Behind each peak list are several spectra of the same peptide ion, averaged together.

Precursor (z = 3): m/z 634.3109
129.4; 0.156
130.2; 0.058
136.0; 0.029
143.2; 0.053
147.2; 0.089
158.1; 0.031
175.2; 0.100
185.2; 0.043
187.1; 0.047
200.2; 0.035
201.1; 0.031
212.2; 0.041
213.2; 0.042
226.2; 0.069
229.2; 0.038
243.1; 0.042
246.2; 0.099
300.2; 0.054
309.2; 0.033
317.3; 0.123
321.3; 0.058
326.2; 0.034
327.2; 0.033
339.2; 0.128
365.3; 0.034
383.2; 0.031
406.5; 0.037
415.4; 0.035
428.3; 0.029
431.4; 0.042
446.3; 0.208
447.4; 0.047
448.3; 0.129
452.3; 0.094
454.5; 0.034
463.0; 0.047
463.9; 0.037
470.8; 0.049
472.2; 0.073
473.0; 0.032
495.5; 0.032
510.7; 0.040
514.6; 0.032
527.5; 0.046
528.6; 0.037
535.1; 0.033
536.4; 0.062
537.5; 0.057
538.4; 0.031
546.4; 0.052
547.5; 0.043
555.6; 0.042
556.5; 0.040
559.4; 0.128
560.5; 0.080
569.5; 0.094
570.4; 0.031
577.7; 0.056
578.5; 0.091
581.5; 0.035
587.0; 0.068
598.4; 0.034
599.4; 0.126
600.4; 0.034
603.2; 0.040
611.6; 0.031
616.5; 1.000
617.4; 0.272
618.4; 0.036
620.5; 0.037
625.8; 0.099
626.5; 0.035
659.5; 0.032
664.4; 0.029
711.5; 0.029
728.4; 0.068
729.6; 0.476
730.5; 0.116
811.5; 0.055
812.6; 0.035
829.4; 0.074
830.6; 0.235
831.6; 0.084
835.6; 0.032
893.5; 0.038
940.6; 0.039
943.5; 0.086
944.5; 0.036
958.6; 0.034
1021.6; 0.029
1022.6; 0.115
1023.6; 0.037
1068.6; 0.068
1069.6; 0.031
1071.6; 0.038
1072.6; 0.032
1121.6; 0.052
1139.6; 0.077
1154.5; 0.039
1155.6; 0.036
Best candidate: SNHIM(+15.99)ETNQTLGIEAAR
Probability correct: 99%
PTMs: oxidation on M5 | Chemical formula: C77H129N25O29S | Theoretical neutral mass: 1899.9109 Da | Backbone bonds with an ion: 12 of 16 | Stretches of unproven order: S1-H3, M5-T7
Ions assigned: 175.2 [y1]; 185.2 [b2-NH3]; 229.2 [y2-NH3]; 246.2 [y2]; 317.3 [y3]; 321.3 [b3-H2O]; 339.2 [b3]; 428.3 [y4-H2O]; 446.3 [y4]; 447.4 [y4 iso1]; 452.3 [b4]; 559.4 [y5]; 598.4 [y6-H2O]; 599.4 [b5 or y6-NH3]; 616.5 [y6]; 617.4 [y6 iso1]; 711.5 [y7-H2O]; 729.6 [y7]; 730.5 [y7 iso1]; 829.4 [b7]; 830.6 [y8]; 831.6 [y8 iso1]; 943.5 [b8]; 944.5 [b8 iso1]; 958.6 [y9]; 1071.6 [b9]

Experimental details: The material is from Zea mays. The data were collected using HCD fragmentation. The fragment scans are low resolution (about ±0.5 m/z).